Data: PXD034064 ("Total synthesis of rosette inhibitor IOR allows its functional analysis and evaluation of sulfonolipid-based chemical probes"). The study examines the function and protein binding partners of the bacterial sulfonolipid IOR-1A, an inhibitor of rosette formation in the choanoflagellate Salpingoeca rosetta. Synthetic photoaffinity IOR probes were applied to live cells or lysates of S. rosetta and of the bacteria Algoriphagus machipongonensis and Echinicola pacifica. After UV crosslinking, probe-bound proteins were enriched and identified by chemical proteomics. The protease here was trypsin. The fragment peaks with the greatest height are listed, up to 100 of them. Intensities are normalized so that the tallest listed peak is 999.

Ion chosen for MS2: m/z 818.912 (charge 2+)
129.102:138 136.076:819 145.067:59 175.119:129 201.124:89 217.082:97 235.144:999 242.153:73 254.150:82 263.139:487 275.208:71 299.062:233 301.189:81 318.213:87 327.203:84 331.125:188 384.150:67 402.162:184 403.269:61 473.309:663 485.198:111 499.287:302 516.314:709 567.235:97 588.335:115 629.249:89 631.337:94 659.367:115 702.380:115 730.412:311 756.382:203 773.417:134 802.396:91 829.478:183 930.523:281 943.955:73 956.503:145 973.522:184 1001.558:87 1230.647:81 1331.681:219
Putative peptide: no reliable match